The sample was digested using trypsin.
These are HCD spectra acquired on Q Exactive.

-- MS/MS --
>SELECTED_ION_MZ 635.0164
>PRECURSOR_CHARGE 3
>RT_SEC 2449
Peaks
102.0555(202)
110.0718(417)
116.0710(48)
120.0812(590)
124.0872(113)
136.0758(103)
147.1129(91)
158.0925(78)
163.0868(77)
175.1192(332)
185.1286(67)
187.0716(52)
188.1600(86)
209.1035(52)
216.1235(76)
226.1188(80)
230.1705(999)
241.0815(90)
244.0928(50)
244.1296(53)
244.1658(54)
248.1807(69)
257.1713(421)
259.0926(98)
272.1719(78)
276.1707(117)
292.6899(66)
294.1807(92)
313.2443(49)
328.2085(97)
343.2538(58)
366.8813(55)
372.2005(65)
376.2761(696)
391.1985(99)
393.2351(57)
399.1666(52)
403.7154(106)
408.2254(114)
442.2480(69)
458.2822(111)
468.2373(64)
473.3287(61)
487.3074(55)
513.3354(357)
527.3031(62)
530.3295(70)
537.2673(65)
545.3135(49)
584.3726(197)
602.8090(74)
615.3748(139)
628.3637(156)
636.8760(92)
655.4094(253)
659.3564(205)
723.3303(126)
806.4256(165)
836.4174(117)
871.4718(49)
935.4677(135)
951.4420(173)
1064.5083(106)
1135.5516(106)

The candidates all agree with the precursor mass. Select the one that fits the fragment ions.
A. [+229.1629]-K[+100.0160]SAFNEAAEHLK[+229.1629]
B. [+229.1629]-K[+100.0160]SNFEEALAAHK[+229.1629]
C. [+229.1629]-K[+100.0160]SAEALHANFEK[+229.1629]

Candidate B: [+229.1629]-K[+100.0160]SNFEEALAAHK[+229.1629]. Number of matched b and y ions: 3 for A, 16 for B and 3 for C.

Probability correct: 90%
Marked peaks:
376.2761 → y1
513.3354 → y2
257.1713 → y2²⁺
584.3726 → y3
292.6899 → y3²⁺
655.4094 → y4
328.2085 → y4²⁺
458.2822 → b1
545.3135 → b2
659.3564 → b3
806.4256 → b4
403.7154 → b4²⁺
935.4677 → b5
468.2373 → b5²⁺
1064.5083 → b6
1135.5516 → b7
527.3031 → b2-H2O
185.1286 → AL internal
209.1035 → AH internal
241.0815 → EE-H2O internal
259.0926 → EE internal
102.0555 → E immonium
110.0718 → H immonium
120.0812 → F immonium
230.1705 → whole tag